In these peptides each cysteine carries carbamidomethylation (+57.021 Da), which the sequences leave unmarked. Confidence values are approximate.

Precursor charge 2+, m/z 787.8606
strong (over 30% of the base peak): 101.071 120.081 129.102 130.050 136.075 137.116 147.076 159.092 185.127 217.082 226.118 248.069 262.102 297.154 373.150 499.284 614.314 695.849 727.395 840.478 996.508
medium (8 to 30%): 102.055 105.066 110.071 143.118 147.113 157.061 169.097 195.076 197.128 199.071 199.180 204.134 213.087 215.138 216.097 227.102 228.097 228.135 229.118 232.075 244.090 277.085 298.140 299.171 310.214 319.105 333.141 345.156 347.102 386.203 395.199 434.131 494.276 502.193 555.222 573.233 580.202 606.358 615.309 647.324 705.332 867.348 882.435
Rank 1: EM(+15.99)PQAPVLISCADQ, probability 0.99
Modifications: oxidation on M2
Share of listed intensity explained: 19%
Protein: HMG box transcription factor BBX (BBX, Q8WY36)
Position in protein: 928-941
Organism: Homo sapiens
Residues the ladder does not order: E1-M2, P3-Q4, P6-L8, S10-C11
Interpreted peaks: 101.07 -> imm. Q, 102.06 -> a1, 130.05 -> y1-NH3, 147.08 -> y1, 213.09 -> b2-CH4SO, 244.09 -> y2-H2O, 262.10 -> y2, 277.09 -> b2, 333.14 -> y3, 502.19 -> b4, 555.22 -> b5-H2O, 573.23 -> b5, 580.20 -> y5, 882.44 -> b8

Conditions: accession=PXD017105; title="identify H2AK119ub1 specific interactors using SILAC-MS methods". The origin of the sample is Homo sapiens. Sample conditions: strain: HEK293T; material: nuclear extract pull-down; extract: mononucleosome pull-down, in-gel digest; bait: H2AK119ub1 mononucleosome and unmodified H2A mononucleosome mixed. Protease: trypsin. MS instrument: Q Exactive | fragmentation: HCD.